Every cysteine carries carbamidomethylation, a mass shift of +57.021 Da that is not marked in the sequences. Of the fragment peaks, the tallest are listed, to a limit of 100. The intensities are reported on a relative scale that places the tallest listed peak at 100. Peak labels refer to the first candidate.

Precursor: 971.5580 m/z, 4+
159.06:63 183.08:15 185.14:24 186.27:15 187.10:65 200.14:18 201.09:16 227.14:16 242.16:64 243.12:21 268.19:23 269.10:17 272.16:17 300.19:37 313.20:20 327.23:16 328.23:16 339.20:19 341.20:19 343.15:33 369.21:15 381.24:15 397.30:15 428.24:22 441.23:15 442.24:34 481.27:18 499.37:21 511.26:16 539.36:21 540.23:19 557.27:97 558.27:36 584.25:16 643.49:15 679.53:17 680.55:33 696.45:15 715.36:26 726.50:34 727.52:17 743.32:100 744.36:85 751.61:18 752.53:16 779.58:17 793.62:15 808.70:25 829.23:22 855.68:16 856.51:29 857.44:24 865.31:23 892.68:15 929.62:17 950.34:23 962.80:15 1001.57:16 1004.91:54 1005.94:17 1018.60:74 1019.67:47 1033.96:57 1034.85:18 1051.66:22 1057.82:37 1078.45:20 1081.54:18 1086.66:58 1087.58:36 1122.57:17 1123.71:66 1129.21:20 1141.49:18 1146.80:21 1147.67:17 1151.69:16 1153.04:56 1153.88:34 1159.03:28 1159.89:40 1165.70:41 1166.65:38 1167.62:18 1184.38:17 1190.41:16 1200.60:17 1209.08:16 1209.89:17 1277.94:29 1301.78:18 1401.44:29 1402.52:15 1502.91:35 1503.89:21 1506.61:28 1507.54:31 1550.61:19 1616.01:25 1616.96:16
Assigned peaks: 159.06 [a2], 187.10 [b2], 268.19 [y2], 272.16 [a3], 300.19 [b3], 381.24 [y3], 397.30 [y7++], 428.24 [b4], 481.27 [b5-H2O], 499.37 [b5], 680.55 [y6], 696.45 [b7-H2O], 793.62 [y7], 808.70 [y14++], 865.31 [y15++ or b16++], 1001.57 [y9-NH3], 1004.91 [y27+++], 1018.60 [y9], 1019.67 [y9 isotope], 1086.66 [y30+++], 1153.04 [y32+++], 1165.70 [y10], 1166.65 [y10 isotope], 1301.78 [y11], 1401.44 [y25++], 1502.91 [y13], 1503.89 [y13 isotope], 1506.61 [y27++], 1616.01 [y14], 1616.96 [y14 isotope]
Shortlist:
* SVLQAQSASPIFTHVYAALVAIINSK(+8.01)FPQIGELILK(+8.01) (prob. 0.99)
Mods: a heavy SILAC label on K26 and a heavy SILAC label on K36 | Formula: C169[13C]12H292N40[15N]4O49 | Precursor error: +0.9 ppm | Share of listed intensity explained: 35% | Species: Homo sapiens | Precursor neutral mass: 3882.203 Da | Stretches of unproven order: S1-V2, S7-S9, P10-I11, F12-I22, N24-S25, P28-Q29, G31-L33, L35-K36

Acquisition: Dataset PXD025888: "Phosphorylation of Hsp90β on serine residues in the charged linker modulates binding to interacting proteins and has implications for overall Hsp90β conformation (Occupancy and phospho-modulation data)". The sample analysed here came from Homo sapiens. Data were collected on Orbitrap Fusion. MS2 resolution: low (0.5 m/z tolerance).